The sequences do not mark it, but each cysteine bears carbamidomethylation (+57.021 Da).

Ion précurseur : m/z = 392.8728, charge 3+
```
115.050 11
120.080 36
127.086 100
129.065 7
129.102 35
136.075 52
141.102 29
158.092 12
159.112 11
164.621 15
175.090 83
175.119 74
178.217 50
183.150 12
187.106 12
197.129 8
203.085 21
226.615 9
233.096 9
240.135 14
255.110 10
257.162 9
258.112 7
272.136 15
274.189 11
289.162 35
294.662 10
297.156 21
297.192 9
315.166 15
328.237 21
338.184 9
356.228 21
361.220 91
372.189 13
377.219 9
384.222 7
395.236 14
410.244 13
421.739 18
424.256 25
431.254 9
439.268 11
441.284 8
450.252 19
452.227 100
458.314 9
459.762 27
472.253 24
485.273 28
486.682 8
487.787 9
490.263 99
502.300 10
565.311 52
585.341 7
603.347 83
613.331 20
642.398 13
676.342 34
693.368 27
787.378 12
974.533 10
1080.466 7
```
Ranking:
  AMEK[GG]LESVR | near certain, 99%
Modified residues: a diglycine remnant of ubiquitin on K4
Matched intensity: 34%
Bonds covered: 6 of 8
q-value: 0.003
Protein match: Structural maintenance of chromosomes protein 1A (SMC1A, Q14683)
Taxon: Homo sapiens
Residues the ladder does not order: A1-M2, E3-K4
Assignments:
```
115.050 11 (none)
120.080 36 (none)
127.086 100 (none)
129.065 7 (none)
129.102 35 (none)
136.075 52 (none)
141.102 29 (none)
158.092 12 (y1-NH3)
159.112 11 (none)
164.621 15 (none)
175.090 83 (a2)
175.119 74 (y1)
178.217 50 (none)
183.150 12 (none)
187.106 12 (none)
197.129 8 (none)
203.085 21 (b2)
226.615 9 (none)
233.096 9 (none)
240.135 14 (none)
255.110 10 (none)
257.162 9 (y2-NH3)
258.112 7 (none)
272.136 15 (none)
274.189 11 (y2)
289.162 35 (none)
294.662 10 (none)
297.156 21 (none)
297.192 9 (none)
315.166 15 (none)
328.237 21 (none)
338.184 9 (none)
356.228 21 (none)
361.220 91 (y3)
372.189 13 (none)
377.219 9 (none)
384.222 7 (none)
395.236 14 (none)
410.244 13 (none)
421.739 18 (none)
424.256 25 (none)
431.254 9 (none)
439.268 11 (none)
441.284 8 (none)
450.252 19 (none)
452.227 100 (none)
458.314 9 (none)
459.762 27 (none)
472.253 24 (y4-H2O)
485.273 28 (int(EK[GG]L))
486.682 8 (none)
487.787 9 (none)
490.263 99 (y4)
502.300 10 (none)
565.311 52 (none)
585.341 7 (y5-H2O)
603.347 83 (y5)
613.331 20 (none)
642.398 13 (none)
676.342 34 (none)
693.368 27 (none)
787.378 12 (none)
974.533 10 (y7)
1080.466 7 (none)
```

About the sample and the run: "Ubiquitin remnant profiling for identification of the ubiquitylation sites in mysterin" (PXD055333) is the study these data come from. Organism(s): Homo sapiens. Experimental condition: strain: HEK293T; material: cells; extract: K-ε-GG ubiquitin remnant peptide enrichment. Digested with trypsin. Tandem mass spectra were obtained on Orbitrap Fusion Lumos by means of HCD fragmentation.